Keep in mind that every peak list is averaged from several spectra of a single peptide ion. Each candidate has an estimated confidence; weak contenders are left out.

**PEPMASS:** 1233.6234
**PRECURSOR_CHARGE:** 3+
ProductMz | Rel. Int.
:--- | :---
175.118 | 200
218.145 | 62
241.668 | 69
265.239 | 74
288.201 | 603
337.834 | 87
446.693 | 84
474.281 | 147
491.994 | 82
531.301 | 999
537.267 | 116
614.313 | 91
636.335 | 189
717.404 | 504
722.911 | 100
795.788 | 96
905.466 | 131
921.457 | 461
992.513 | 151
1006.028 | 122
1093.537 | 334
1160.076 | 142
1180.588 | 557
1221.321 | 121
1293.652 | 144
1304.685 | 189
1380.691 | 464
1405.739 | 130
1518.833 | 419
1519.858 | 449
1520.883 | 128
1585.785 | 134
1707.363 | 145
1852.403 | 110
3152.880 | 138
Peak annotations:
m/z 175.12: y1
m/z 288.20: y2
m/z 474.28: y3
m/z 531.30: y4
m/z 537.27: b6
m/z 636.34: b7
m/z 717.40: y6
m/z 921.46: y8
m/z 992.51: y9
m/z 1006.03: b19-NH3 2+
m/z 1093.54: y10
m/z 1160.08: b22 2+
m/z 1180.59: y11
m/z 1293.65: y12
m/z 1380.69: y13
m/z 1405.74: b14
m/z 1518.83: b15
m/z 1519.86: b15 13C
m/z 1520.88: b15 13C2
Shortlist:
* E[-18.0106]SGPALVKPTQTLTLTC[+57.0215]TFSGFSLSTAGM[+15.9949]SVGWIR (fairly high, 90%)
Formula: C164H260N42O51S2 | Explained intensity: 79% | Cleavages seen: 15 of 34 | Order not shown by the fragments: E1-L6, K8-T14, T16-F22, G28-M29, S30-V31

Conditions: The technique used to fragment the peptides was HCD.